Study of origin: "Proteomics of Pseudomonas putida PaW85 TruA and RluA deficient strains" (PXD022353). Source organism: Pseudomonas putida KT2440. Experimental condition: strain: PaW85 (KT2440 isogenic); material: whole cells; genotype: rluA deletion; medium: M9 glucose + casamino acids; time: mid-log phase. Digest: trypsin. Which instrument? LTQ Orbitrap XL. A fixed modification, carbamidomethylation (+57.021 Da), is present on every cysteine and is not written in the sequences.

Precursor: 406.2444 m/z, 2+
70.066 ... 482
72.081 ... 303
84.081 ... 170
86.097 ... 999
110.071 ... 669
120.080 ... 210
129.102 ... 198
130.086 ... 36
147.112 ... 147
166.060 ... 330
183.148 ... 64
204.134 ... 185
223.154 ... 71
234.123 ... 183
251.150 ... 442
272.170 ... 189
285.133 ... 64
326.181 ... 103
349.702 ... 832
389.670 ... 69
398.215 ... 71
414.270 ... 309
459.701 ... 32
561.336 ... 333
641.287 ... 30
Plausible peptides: {"IHFPLGK": "70%", "IHFPIGK": "30%"}
Leucine and isoleucine cannot be told apart here.
Neutral mass: 810.474 Da
Ion assignments for the first candidate:
147.112 y1
204.134 y2
414.270 y4
561.336 y5
349.702 y6(2+)
251.150 b2
398.215 b3
129.102 y1-H2O
130.086 y1-NH3
223.154 a2
285.133 int HF
70.066 immonium P
84.081 immonium K-NH3
86.097 immonium L/I
110.071 immonium H
120.080 immonium F